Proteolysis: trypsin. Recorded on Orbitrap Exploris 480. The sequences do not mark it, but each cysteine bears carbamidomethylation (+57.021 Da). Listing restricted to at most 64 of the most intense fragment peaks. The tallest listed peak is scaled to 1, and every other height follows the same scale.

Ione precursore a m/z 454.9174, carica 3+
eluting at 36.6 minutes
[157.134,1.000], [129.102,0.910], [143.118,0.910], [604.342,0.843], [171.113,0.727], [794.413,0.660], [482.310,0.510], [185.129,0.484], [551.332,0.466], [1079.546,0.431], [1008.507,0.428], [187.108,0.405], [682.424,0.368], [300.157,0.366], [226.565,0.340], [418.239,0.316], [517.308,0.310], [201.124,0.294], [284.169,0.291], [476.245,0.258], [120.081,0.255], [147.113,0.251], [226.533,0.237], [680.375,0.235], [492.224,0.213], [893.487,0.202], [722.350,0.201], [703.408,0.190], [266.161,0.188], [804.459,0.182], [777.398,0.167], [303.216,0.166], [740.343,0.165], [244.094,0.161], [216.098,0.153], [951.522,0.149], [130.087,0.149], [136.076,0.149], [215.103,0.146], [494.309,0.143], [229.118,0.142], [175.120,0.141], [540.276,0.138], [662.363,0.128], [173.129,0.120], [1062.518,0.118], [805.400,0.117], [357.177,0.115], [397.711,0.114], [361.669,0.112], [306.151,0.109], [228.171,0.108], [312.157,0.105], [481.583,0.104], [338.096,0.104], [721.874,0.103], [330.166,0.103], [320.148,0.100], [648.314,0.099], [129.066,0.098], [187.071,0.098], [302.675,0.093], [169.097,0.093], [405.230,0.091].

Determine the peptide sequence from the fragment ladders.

The neutral mass of the precursor (m/z 454.9174, 3+) is 1361.730 Da.

y-ion series, C-terminus onward, starting at 19.018 (water plus a proton):
y1 147.113: +128.095 = K
y2 284.169: +137.056 = H
y4 494.309: +210.140 = a gap, perhaps L/I + P
y5 551.332: +57.023 = G
y6 680.375: +129.043 = E
y7 794.413: +114.038 = N
y8 893.487: +99.074 = V
y9 1008.507: +115.020 = D
y10 1079.546: +71.039 = A
MH+ - last y ion: 283.19 = a gap of unknown composition

From these steps alone: (283.19 Da)ADVNEG(210.140 Da)HK.

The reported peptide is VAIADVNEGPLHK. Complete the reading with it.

- VAI: calculated 283.190, observed 283.19
- PL: calculated 210.137, observed 210.140
The peptide's calculated mass is 1361.730 Da.

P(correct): 99%
Explained peaks:
129.102 y1-H2O+
130.087 y1-NH3+
143.118 a2+
147.113 y1+
171.113 b2+
266.161 y2-H2O+
284.169 y2+
300.157 IAD internal
397.711 y7++
494.309 y4+
540.276 y10++
551.332 y5+
662.363 y6-H2O+
680.375 y6+
777.398 y7-NH3+
794.413 y7+
893.487 y8+
1008.507 y9+
1062.518 y10-NH3+
1079.546 y10+